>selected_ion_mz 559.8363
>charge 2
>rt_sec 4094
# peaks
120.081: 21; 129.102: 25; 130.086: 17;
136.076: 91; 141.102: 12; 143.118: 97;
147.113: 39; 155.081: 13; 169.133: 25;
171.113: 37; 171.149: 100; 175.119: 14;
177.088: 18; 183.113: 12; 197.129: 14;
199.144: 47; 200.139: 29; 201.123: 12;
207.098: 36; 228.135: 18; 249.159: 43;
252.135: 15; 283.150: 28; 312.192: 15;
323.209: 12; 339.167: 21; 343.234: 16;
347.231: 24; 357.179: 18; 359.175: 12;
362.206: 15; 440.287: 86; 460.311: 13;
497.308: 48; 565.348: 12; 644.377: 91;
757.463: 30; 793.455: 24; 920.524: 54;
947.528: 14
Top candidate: VVYIFGPPVK
Conf.: very strong, 99%
Mods: none
Monoisotopic mass: 1117.6536 Da
Error: +4.0 ppm
Bond coverage: 7 of 9
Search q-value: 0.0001
Source protein: GMP synthase [glutamine-hydrolyzing] (Gmps, Q3THK7)
Taxon: Mus musculus
Order not shown by the fragments: P8-V9
Labelled peaks:
m/z 147.113: y1
m/z 343.234: y3
m/z 440.287: y4
m/z 497.308: y5
m/z 249.159: y5^2
m/z 644.377: y6
m/z 757.463: y7
m/z 920.524: y8
m/z 199.144: b2
m/z 362.206: b3
m/z 129.102: y1-H2O
m/z 130.086: y1-NH3
m/z 171.149: a2
m/z 155.081: internal GP
m/z 169.133: internal PV-CO
m/z 197.129: internal PV
m/z 252.135: internal GPP
m/z 120.081: imm(F)
m/z 136.076: imm(Y)

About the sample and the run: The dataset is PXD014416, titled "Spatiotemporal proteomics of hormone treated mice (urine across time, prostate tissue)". Organism: Mus musculus. Proteins were subjected to digestion with trypsin. The spectra come from Q Exactive, and fragmentation was by HCD.